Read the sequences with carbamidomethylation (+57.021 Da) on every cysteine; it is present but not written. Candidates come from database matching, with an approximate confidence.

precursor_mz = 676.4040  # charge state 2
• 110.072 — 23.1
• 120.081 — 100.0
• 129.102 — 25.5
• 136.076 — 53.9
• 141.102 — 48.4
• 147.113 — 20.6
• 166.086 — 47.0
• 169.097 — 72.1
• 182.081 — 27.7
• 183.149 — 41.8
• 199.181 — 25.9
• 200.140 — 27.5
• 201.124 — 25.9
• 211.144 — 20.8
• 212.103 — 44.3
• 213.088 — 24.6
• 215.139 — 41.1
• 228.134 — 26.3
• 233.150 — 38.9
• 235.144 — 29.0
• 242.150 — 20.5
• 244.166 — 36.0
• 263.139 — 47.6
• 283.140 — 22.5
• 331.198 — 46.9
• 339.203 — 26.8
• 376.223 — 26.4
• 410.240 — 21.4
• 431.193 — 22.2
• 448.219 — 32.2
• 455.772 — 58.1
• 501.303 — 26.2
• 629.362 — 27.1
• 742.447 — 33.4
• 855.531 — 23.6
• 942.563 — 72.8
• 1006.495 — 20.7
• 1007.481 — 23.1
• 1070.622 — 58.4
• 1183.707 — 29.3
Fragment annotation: 147.11 y1 +K | 244.17 y2 +P | 331.20 y3 +S | 501.30 y5 +GI | 629.36 y6 +Q | 742.45 y7 +I | 855.53 y8 +L | 942.56 y9 +S | 1070.62 y10 +Q | 1183.71 y11 +I | 169.10 b2 +AP | 410.24 b4 +IQ | 129.10 y1-H2O | 141.10 a2 | 339.20 internal PIQ
Proposed sequence: APIQSLIQGISPK [confident, 99%]
Mods: none
Formula: C61H106N16O18
Precursor mass error: +4.7 ppm
Explained intensity: 39%
Bond coverage: 10 of 12
Stretches of unproven order: A1-P2, G9-I10

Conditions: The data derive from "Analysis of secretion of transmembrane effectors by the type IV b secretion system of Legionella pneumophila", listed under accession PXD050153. Derived from Legionella pneumophila. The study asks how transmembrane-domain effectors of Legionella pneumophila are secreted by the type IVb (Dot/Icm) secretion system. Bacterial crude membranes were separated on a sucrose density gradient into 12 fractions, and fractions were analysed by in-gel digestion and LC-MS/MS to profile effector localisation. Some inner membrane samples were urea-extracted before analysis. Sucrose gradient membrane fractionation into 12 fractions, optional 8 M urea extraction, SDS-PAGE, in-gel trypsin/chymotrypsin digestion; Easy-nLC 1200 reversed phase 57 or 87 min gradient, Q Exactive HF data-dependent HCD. Peptides were generated by digestion with trypsin. Fragmented using HCD.